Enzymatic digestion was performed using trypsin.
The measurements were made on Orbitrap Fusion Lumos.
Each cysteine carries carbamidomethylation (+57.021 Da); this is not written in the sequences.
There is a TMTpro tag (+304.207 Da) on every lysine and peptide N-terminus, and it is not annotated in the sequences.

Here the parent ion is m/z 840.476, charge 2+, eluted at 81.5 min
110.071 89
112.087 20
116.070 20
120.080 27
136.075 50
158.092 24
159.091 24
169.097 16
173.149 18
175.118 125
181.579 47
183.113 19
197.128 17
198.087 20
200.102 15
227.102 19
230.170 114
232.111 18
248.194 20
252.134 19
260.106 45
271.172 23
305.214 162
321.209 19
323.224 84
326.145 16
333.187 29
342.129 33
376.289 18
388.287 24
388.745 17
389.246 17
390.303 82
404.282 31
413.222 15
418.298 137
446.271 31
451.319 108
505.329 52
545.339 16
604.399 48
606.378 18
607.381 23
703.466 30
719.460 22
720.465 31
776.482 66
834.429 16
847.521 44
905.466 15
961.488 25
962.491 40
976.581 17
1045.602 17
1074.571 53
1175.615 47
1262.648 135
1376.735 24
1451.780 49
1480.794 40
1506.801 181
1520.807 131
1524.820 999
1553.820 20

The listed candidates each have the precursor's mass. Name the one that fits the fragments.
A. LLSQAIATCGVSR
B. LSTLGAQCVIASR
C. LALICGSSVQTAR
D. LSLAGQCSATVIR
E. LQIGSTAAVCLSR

Candidate B. Matched ions (b and y): 3 for A, 14 for B, 3 for C, 5 for D and 3 for E.

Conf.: 0.99
Peak labels: 175.118 y1, 333.187 y3, 446.271 y4, 545.339 y5, 961.488 y9, 1074.571 y10, 1175.615 y11, 1262.648 y12, 418.298 b1, 505.329 b2, 606.378 b3, 719.460 b4, 776.482 b5, 847.521 b6, 158.092 y1-NH3, 390.303 a1, 112.087 imm(R-NH3), 305.214 tag ion